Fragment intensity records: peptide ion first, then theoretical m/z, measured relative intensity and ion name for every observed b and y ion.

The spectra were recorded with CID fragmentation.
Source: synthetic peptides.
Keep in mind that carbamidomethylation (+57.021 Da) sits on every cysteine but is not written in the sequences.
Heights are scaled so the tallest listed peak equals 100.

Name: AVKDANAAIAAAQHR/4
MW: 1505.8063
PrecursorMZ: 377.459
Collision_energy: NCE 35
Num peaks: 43
171.096 6 y4^3+
171.113 6 b2
175.119 2 y1
194.775 1 y5^3+
218.454 1 y6^3+
220.622 1 y3^2+
243.140 1 b5^2+
256.140 12 y4^2+
256.149 12 y7^3+
279.828 7 y8^3+
291.659 15 y5^2+
299.208 1 b3
300.161 6 b6^2+
303.507 6 y9^3+
312.178 3 y2
327.178 54 y6^2+
335.680 16 b7^2+
365.200 1 y11^3+
371.198 1 b8^2+
383.720 34 y7^2+
403.543 1 y12^3+
414.235 1 b4
419.238 62 y8^2+
427.740 3 b9^2+
440.236 11 y3
444.905 1 b14^3+
446.241 100 y13^3+
454.757 12 y9^2+
463.259 1 b10^2+
479.264 10 y14^3+
485.272 2 b5
511.274 4 y4
534.296 1 b12^2+
547.297 1 y11^2+
582.311 8 y5
598.325 1 b13^2+
599.315 4 b6
604.810 2 y12^2+
653.348 4 y6
670.352 8 b7
741.389 3 b8
837.469 1 y8
854.473 1 b9

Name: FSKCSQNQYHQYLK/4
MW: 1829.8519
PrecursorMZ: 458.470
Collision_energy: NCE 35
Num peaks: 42
147.113 1 y1
182.105 1 b3^2+
212.134 1 y3^2+
230.131 1 y5^3+
235.108 3 b2
260.197 1 y2
262.120 1 b4^2+
276.163 1 y4^2+
305.636 1 b5^2+
327.171 1 y7^3+
344.692 1 y5^2+
363.203 1 b3
365.186 1 y8^3+
369.666 2 b6^2+
423.260 2 y3
426.224 6 y6^2+
426.687 6 b7^2+
427.521 4 b10^3+
436.883 2 y10^3+
490.226 3 y11^3+
490.253 3 y7^2+
490.716 3 b8^2+
523.233 1 b4
532.924 35 y12^3+
547.275 22 y8^2+
551.319 3 y4
561.935 100 y13^3+
562.256 100 b13^3+
572.248 1 b9^2+
610.265 1 b5
611.304 2 y9^2+
640.777 1 b10^2+
654.820 3 y10^2+
688.378 2 y5
704.807 1 b11^2+
734.836 7 y11^2+
738.324 1 b6
786.338 5 b12^2+
851.441 1 y6
852.367 1 b7
980.425 1 b8
1093.542 1 y8

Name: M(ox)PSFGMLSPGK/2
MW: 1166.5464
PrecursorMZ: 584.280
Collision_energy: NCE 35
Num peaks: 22
204.134 9 y2
245.095 30 b2
251.155 1 y5^2+
301.187 100 y3
332.127 9 b3
345.186 1 y7^2+
388.219 84 y4
462.236 7 y9^2+
479.196 15 b4
501.303 33 y5
510.763 16 y10^2+
536.217 6 b5
632.344 12 y6
667.258 9 b6
689.365 75 y7
780.342 26 b7
836.433 44 y8
867.374 56 b8
923.466 71 y9
964.427 2 b9
1020.518 20 y10
1021.448 12 b10

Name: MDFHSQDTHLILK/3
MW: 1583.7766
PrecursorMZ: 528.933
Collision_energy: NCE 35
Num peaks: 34
147.113 1 y1
187.144 1 y3^2+
247.075 11 b2
260.197 5 y2
266.105 1 b4^2+
312.216 8 y5^2+
362.739 71 y6^2+
373.281 6 y3
373.650 6 b6^2+
394.143 3 b3
420.253 2 y7^2+
431.163 2 b7^2+
481.687 2 b8^2+
484.282 3 y8^2+
486.365 20 y4
531.202 1 b4
550.217 6 b9^2+
596.328 35 y10^2+
606.759 24 b10^2+
618.234 2 b5
623.424 8 y5
663.301 36 b11^2+
669.862 64 y11^2+
719.843 28 b12^2+
724.472 4 y6
727.375 100 y12^2+
746.293 1 b6
839.499 6 y7
861.320 30 b7
962.367 2 b8
967.557 1 y8
1054.589 4 y9
1099.426 1 b9
1212.510 1 b10

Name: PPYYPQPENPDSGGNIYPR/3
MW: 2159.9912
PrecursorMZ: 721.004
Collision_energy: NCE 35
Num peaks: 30
218.121 3 y3^2+
272.172 33 y2
274.663 1 y4^2+
358.176 20 b3
360.195 8 y6^2+
432.222 14 y8^2+
435.235 70 y3
489.736 15 y9^2+
521.239 26 b4
538.262 100 y10^2+
548.319 18 y4
595.283 41 y11^2+
618.292 29 b5
659.805 10 y12^2+
662.362 28 y5
708.331 64 y13^2+
746.351 85 b6
772.360 4 y14^2+
776.405 20 y7
843.404 21 b7
902.418 10 y16^2+
972.446 33 b8
1032.477 10 y18^2+
1075.517 31 y10
1086.489 57 b9
1183.542 1 b10
1189.560 10 y11
1298.569 4 b11
1318.602 2 y12
1385.601 1 b12